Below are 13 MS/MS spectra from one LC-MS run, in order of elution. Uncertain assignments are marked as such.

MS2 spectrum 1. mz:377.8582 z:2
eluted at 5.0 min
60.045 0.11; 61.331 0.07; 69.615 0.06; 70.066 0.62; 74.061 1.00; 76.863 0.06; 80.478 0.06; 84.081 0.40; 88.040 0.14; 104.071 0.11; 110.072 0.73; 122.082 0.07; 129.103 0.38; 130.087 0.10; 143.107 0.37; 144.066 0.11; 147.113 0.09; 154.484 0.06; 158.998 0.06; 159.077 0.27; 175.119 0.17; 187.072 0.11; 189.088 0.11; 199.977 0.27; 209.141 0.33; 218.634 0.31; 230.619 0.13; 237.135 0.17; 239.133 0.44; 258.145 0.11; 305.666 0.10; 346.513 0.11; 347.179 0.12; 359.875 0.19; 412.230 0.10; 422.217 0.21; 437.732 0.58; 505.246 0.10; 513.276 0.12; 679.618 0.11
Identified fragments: no assignments
Sequence: not identified
Measured neutral mass: 753.702 Da

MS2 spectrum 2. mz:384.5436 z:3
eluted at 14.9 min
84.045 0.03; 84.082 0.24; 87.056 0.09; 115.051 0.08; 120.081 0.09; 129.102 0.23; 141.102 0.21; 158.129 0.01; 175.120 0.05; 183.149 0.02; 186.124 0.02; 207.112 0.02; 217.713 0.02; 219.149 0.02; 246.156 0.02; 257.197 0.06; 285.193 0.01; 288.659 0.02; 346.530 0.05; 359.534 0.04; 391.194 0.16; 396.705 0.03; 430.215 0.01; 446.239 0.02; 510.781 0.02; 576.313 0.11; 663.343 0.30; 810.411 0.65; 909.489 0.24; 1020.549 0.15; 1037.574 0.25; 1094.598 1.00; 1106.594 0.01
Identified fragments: no assignments
Sequence: not identified
Measured neutral mass: 1150.609 Da

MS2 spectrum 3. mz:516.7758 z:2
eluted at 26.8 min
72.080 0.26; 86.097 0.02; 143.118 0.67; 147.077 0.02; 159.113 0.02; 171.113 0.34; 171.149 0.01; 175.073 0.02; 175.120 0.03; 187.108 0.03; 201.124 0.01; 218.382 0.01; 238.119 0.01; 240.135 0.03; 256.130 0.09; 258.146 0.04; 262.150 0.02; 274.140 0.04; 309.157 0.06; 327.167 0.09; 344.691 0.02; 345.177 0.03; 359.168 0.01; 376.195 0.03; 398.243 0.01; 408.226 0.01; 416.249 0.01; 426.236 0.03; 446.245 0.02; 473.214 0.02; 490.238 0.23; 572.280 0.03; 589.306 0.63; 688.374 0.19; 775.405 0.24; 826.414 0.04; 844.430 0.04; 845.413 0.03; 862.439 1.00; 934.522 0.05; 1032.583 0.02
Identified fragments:
- immonium V, 72.080
- a2, 143.118
- internal SS-CO, 147.077
- internal VS-CO, 159.113
- b2, 171.113
- internal SS, 175.073
- y1, 175.120
- internal VS, 187.108
- b3-H2O, 240.135
- internal VSS-H2O, 256.130
- b3, 258.146
- y2, 262.150
- internal VSS, 274.140
- b4-H2O, 327.167
- y6++, 344.691
- b4, 345.177
- y3-NH3, 359.168
- y3, 376.195
- b5-H2O, 426.236
- y4-NH3, 473.214
- y4, 490.238
- y5-NH3, 572.280
- y5, 589.306
- y6, 688.374
- y7, 775.405
- y8-H2O, 844.430
- y8-NH3, 845.413
- y8, 862.439
Sequence: AVSSVVNNSR
Assignment confidence: 99%
Matched intensity: 94% | Organism: Homo sapiens | Measured neutral mass: 1031.537 Da

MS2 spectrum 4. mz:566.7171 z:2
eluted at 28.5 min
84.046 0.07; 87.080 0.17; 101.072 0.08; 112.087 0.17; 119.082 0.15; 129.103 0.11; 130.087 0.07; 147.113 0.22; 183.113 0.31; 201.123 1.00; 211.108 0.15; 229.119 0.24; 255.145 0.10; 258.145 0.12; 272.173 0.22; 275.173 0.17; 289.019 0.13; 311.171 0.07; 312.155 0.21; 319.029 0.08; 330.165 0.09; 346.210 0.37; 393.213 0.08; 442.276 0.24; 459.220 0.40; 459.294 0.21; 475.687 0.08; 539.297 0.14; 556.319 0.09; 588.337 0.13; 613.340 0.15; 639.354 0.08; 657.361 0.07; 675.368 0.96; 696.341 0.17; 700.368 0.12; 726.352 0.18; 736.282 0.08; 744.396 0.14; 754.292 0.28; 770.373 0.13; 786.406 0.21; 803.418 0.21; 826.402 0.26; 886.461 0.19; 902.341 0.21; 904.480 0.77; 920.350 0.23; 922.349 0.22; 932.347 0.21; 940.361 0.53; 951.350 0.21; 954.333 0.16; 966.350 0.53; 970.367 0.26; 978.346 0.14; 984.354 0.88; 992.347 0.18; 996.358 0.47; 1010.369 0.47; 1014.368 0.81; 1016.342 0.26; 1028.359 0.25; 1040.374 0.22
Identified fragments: no assignments
Sequence: none found
Measured neutral mass: 1131.420 Da
Part of the spectrum fits: EVTQSEIAQK (2+, m/z 566.80): y1 147.113, b2 229.119, y2 275.173, b3 330.165, y3 346.210, y4 459.294, y5 588.337, y6 675.368

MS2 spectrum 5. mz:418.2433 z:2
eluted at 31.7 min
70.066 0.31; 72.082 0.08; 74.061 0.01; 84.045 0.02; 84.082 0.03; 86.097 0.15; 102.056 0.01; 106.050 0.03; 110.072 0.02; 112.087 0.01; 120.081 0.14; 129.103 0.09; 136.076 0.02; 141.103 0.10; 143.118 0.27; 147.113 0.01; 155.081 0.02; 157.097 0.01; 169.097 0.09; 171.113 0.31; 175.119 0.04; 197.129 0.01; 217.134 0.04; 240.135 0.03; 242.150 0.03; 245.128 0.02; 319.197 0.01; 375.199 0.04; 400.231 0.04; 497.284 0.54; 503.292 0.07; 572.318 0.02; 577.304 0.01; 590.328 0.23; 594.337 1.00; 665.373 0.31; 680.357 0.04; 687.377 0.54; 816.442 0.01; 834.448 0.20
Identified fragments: no assignments
Sequence: no reliable match
Measured neutral mass: 834.472 Da

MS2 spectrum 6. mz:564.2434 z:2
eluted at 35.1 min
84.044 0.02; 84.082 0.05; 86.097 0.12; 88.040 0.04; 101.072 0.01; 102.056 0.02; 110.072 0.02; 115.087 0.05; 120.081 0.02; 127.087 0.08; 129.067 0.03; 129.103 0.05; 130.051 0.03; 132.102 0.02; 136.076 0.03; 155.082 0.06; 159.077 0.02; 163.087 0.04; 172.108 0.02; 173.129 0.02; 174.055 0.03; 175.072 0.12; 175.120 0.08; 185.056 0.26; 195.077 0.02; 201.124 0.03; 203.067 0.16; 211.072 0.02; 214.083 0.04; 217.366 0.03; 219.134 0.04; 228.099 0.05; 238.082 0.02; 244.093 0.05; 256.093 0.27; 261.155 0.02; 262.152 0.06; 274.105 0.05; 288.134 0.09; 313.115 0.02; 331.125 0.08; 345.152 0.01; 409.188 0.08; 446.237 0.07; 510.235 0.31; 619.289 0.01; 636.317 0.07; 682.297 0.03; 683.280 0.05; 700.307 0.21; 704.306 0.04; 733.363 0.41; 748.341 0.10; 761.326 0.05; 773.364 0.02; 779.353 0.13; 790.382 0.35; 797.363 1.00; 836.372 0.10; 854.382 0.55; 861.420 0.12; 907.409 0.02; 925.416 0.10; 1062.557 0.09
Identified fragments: no assignments
Sequence: no peptide assigned
Measured neutral mass: 1126.472 Da

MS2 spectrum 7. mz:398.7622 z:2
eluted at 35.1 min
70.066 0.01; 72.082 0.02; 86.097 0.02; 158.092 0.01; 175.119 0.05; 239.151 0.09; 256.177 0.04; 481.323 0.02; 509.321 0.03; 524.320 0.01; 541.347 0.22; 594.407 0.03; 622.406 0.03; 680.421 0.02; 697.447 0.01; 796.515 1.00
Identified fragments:
- immonium P, 70.066
- immonium V, 72.082
- immonium L/I, 86.097
- y1-NH3, 158.092
- y1, 175.119
- a5, 481.323
- b5, 509.321
- a6, 594.407
- b6, 622.406
- y6-NH3, 680.421
- y6, 697.447
- p, 796.515
Sequence: VPVRGIR
Assignment confidence: 75%
Measured neutral mass: 795.510 Da

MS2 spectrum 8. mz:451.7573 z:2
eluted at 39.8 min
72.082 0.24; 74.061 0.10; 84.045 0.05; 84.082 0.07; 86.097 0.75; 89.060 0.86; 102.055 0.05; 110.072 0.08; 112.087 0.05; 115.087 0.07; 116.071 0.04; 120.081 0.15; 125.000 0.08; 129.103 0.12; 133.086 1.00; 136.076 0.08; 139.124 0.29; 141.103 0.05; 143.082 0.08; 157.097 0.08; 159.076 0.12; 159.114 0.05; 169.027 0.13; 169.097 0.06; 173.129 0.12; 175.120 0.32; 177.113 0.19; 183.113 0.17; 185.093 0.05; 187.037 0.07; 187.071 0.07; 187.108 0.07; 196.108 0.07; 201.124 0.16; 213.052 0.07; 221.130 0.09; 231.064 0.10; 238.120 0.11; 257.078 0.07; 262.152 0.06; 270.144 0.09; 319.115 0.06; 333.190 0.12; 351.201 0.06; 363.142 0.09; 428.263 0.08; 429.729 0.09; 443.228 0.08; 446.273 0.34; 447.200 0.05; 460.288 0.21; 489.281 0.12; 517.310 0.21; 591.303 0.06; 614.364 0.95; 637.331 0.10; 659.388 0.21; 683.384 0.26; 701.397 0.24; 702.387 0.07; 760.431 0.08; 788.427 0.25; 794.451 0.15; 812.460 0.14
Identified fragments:
- immonium T, 74.061
- immonium L/I, 86.097
- immonium R-NH3, 112.087
- a2, 115.087
- b2, 143.082
- y1, 175.120
- y2, 262.152
- y4, 489.281
- y6, 659.388
- y7, 760.431
Sequence: AATGLNISR
Assignment confidence: 70%
Measured neutral mass: 901.500 Da

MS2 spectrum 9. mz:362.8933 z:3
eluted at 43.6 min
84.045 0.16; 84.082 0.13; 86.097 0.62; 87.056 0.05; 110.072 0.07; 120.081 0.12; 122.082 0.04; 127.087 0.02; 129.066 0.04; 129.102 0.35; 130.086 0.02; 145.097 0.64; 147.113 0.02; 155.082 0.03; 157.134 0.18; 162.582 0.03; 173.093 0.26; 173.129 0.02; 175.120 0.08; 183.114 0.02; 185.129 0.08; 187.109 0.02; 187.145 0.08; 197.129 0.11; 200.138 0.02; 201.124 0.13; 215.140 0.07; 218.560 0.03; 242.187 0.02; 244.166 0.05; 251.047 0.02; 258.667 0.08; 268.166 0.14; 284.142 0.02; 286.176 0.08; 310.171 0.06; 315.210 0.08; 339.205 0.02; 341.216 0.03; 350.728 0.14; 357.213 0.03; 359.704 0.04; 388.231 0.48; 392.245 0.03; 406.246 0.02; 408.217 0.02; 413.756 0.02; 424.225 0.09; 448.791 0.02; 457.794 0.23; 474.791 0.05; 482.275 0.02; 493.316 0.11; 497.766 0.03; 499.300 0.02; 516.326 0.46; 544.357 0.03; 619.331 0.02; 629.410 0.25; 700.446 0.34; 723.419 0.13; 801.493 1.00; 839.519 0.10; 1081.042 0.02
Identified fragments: no assignments
Sequence: unidentified
Measured neutral mass: 1085.658 Da

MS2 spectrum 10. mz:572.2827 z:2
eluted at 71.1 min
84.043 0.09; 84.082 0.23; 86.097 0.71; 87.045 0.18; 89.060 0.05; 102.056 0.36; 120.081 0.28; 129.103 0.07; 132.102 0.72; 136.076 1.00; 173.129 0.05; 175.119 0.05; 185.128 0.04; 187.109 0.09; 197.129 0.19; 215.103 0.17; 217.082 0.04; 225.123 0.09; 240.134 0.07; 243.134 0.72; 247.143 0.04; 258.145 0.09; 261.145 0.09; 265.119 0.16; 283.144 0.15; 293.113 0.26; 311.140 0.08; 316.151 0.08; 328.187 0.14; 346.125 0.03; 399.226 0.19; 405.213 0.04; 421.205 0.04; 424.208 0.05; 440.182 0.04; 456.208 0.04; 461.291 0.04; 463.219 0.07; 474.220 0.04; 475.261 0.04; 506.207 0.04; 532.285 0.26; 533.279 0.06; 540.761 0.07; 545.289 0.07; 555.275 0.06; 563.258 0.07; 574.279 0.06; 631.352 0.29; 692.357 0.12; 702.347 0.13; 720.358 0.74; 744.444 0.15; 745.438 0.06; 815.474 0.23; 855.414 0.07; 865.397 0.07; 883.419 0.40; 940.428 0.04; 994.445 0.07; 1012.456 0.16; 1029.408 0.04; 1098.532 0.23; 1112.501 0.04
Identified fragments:
- immonium E-H2O, 84.043
- immonium K-NH3, 84.082
- immonium L/I, 86.097
- immonium E, 102.056
- immonium F, 120.081
- y1, 132.102
- immonium Y, 136.076
- internal ES, 217.082
- b2-H2O, 240.134
- y2-H2O, 243.134
- internal VF, 247.143
- b2, 258.145
- y2, 261.145
- internal YE-CO, 265.119
- internal FY-CO, 283.144
- internal YE, 293.113
- internal FY, 311.140
- internal SEV, 316.151
- internal ESE, 346.125
- y3, 424.208
- internal FYE, 440.182
- b4-H2O, 456.208
- internal SEVF, 463.219
- b4, 474.220
- b5-H2O, 555.275
- b6-H2O, 702.347
- b6, 720.358
- b7, 883.419
- b8-H2O, 994.445
- b8, 1012.456
Sequence: KESEVFYEL
Assignment confidence: 80%
Measured neutral mass: 1142.551 Da

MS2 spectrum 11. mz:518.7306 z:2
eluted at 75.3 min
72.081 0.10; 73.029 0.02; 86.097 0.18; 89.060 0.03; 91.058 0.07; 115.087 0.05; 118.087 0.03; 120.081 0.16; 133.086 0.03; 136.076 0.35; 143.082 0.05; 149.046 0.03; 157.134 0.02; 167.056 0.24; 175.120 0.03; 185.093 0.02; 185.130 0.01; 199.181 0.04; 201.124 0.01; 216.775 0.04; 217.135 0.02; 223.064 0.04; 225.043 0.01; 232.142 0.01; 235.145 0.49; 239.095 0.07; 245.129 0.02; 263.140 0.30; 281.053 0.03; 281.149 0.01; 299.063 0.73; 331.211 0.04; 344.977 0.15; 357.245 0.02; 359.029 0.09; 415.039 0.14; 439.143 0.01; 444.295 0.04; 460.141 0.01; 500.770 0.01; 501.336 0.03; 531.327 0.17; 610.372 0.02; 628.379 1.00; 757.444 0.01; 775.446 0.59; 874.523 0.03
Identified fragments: no assignments
Sequence: no reliable match
Measured neutral mass: 1035.447 Da

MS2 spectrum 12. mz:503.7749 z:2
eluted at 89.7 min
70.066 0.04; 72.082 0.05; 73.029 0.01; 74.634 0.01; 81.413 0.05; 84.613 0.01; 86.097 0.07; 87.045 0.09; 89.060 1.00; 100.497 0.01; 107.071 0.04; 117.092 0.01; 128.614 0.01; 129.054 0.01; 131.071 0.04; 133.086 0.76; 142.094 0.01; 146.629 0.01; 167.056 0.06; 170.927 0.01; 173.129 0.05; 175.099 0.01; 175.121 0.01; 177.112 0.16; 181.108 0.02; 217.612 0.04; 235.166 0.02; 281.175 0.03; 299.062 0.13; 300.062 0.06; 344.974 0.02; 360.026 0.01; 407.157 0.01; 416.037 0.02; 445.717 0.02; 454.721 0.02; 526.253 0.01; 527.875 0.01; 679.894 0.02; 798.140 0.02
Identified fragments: no assignments
Sequence: none found
Measured neutral mass: 1005.535 Da

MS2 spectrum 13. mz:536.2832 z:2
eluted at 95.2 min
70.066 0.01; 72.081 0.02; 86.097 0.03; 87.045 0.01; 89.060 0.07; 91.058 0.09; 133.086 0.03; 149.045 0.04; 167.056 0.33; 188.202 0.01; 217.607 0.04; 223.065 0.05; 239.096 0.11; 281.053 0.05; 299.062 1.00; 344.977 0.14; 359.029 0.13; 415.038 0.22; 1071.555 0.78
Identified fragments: no assignments
Sequence: no confident match
Measured neutral mass: 1070.552 Da

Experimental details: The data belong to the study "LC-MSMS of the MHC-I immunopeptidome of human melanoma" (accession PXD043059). The sample analysed here came from Homo sapiens. Experimental condition: extract: MHC class I immunoprecipitated peptides. Take into account that no protease digestion was applied to these peptides. Instrument: orbitrap.